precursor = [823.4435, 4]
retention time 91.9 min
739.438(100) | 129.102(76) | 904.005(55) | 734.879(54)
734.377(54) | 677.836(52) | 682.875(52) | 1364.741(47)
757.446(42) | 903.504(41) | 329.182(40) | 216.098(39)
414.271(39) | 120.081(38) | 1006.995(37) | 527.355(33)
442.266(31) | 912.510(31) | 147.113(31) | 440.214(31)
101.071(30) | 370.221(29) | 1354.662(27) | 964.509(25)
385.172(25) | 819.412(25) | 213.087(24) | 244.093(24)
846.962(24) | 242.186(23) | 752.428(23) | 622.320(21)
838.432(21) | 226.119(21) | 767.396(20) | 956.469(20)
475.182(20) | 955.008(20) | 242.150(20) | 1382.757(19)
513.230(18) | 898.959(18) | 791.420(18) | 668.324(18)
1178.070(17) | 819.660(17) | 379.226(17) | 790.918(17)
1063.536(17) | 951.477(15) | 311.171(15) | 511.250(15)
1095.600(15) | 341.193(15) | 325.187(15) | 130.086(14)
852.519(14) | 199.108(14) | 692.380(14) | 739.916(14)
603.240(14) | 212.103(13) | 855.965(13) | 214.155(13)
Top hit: KLPQVDAPDFDQILSQLPTADQLPDIATIK (90%)
Formula: C148H240N36O48
Calculated monoisotopic mass: 3289.7446 Da
Error: +0.1 ppm
Share of listed intensity explained: 83%
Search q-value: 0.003
Source protein: Uncharacterized protein YhgE (yhgE, P32399)
Neutral mass: 3289.745 Da
Order taken from the database: P3-A7, P8-D9, F10-Q12, S15-L17, P18-L23, P24-I29
Peaks accounted for: 101.071 = immonium Q, 120.081 = immonium F, 129.102 = y1-H2O, 130.086 = y1-NH3, 147.113 = y1, 199.108 = int PT, 213.087 = int PD, 214.155 = int QI-CO, 216.098 = int SQ, 226.119 = int PQ, 242.150 = int QI, 242.186 = b2, 244.093 = int DQ, 311.171 = int LSQ-H2O, 325.187 = int PQV, 329.182 = int LSQ, 370.221 = y7-H2O(2+), 379.226 = y7(2+), 385.172 = int PTAD, 414.271 = y4-H2O, 440.214 = int PQVD, 442.266 = int QILS, 475.182 = int PDFD, 511.250 = int PQVDA, 513.230 = int PTADQ, 527.355 = y5-H2O, 603.240 = int PDFDQ, 677.836 = b12(2+), 682.875 = y13-H2O(2+), 734.377 = b13(2+), 734.879 = b13(2+) M+1, 739.438 = y7-H2O, 752.428 = b7, 757.446 = y7, 790.918 = b14(2+), 791.420 = y29(4+), 846.962 = y16-H2O(2+), 852.519 = y8-H2O, 855.965 = y16(2+), 903.504 = y17-H2O(2+), 904.005 = y17-H2O(2+) M+1, 912.510 = y17(2+), 955.008 = b17(2+), 964.509 = b9, 1095.600 = y10-H2O, 1354.662 = b12, 1364.741 = y13-H2O, 1382.757 = y13

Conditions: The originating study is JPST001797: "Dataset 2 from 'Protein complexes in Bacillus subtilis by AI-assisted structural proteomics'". The sample was prepared from Bacillus subtilis subsp. subtilis str. 168. Recorded for this sample: strain: 168; material: cell debris (insoluble fraction); treatment: in-cell crosslinking with DSSO; fraction: SCX 8. The proteins had been digested by trypsin. Measurements were performed with Q Exactive HF as the instrument.